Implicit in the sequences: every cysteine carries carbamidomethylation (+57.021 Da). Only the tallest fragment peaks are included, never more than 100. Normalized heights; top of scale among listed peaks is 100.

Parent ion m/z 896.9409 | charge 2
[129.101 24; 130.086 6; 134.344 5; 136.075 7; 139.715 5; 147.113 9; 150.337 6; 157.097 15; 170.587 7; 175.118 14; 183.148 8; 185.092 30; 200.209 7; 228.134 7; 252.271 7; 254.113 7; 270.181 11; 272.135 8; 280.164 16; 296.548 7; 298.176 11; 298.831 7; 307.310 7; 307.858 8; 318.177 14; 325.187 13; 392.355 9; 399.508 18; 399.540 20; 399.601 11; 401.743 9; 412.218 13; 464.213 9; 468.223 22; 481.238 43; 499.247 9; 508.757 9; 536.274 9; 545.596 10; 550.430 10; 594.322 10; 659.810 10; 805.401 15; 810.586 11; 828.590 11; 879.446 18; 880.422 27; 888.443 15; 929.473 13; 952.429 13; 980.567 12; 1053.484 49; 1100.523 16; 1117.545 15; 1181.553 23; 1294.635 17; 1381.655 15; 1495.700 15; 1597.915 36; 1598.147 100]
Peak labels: 147.113 y1, 805.401 y7, 952.429 y8, 1053.484 y9, 1181.553 y10, 1294.635 y11, 1381.655 y12, 1495.700 y13, 185.092 b2, 298.176 b3, 412.218 b4, 499.247 b5, 129.101 y1-H2O, 130.086 y1-NH3, 888.443 y8-CH4SO, 1117.545 y10-CH4SO, 280.164 b3-H2O, 481.238 b5-H2O, 594.322 b6-H2O, 157.097 a2, 270.181 a3, 325.187 int(PLN)
Putative peptide: SPLNSIQTM[+15.9949]NTNESIK (very strong)
Mods: oxidation on M9; Precursor mass error: -0.0 ppm; Intensity explained: 43%; Bond coverage: 9 of 15; Protein match: NADH-ubiquinone oxidoreductase 75 kDa subunit, mitochondrial (A0A3Q0KEP5); Protein positions: 719-734; Protein's organism: Schistosoma mansoni; Order not shown by the fragments: S1-P2, N10-I15

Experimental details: The sample was obtained from Schistosoma mansoni. Recorded for this sample: material: esophageal fragment of adult worm; time: adult, 45 days after mouse infection. The peptides come from proteins digested with trypsin. Which instrument? Q Exactive HF.